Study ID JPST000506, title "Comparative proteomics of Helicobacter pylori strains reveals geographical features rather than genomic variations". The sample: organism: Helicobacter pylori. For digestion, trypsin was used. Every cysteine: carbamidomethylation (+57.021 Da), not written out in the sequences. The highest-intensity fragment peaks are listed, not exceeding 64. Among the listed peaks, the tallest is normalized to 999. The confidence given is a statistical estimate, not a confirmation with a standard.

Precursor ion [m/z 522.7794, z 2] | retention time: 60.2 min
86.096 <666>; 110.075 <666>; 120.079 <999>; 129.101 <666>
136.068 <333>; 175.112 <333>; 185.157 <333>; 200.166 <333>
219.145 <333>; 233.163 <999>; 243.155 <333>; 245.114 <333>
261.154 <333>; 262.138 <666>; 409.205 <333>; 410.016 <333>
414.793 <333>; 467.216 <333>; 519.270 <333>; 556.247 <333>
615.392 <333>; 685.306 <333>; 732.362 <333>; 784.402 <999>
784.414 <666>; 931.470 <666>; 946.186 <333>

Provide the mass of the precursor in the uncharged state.
The neutral mass is 1043.544 Da, from (m/z − 1.00728) × 2.

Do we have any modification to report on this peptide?
No modification to report.

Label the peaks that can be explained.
[(262.138, "y(2)"), (409.205, "y(3)"), (685.306, "y(5)"), (784.402, "y(6)"), (931.470, "y(7)"), (261.154, "b(2)"), (129.101, "y(1)-H2O"), (245.114, "y(2)-NH3"), (233.163, "a(2)"), (86.096, "imm(L/I)"), (120.079, "imm(F)")]

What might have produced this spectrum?
LFVEFFDK
P(correct): 0.98
Runners-up: none

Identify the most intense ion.
Peak at m/z 120.079, assigned imm(F): the immonium ion of phenylalanine.

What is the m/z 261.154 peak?
The ion observed at m/z 261.154 is b(2). It represents the first 2 residues (LF), charge 1+.

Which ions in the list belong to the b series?
b2.